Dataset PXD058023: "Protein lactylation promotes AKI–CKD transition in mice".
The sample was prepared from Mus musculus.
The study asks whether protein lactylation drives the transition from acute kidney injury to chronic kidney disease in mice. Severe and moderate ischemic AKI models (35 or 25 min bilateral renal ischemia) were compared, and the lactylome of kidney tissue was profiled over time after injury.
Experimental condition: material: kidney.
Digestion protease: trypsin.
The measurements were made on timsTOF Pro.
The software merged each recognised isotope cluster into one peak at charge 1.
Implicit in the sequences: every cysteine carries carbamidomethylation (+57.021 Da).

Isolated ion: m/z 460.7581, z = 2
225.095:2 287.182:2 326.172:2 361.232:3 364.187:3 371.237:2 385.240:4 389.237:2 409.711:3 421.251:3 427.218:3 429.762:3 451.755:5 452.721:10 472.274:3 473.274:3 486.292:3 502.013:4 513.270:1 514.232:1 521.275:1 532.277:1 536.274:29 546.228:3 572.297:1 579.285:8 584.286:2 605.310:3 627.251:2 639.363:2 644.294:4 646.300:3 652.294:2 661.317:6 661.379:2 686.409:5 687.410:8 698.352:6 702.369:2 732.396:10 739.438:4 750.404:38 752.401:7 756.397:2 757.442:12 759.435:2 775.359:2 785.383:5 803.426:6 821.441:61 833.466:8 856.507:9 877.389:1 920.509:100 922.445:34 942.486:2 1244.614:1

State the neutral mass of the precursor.
Result 919.502 Da; calc: (m/z − 1.00728) × 2.

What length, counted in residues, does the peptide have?
Length: 7 residues.

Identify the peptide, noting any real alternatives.
VAK[+86.0368]M[+15.9949]ELK, probability 90%

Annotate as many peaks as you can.
y3 +ELK 389.237, y4 +M[+15.9949] 536.274, y5 +K[+86.0368] 750.404, y6 +A 821.441, b3 +VAK[+86.0368] 385.240, b4 +M[+15.9949] 532.277, b5 +E 661.317, y4-CH4SO 472.274, y5-CH4SO 686.409, y5-H2O 732.396, y6-CH4SO 757.442, y6-H2O 803.426, b5-NH3 644.294, b6-H2O 756.397, prec-H2O 2+ 451.755, prec 920.509

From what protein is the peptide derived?
Acyl-CoA dehydrogenase family member 10 (Acad10, Q8K370), residues 1050 to 1056; the same sequence is also encoded elsewhere (other genes: 1).

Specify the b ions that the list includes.
b3, b4 and b5.

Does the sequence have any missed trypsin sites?
No missed sites.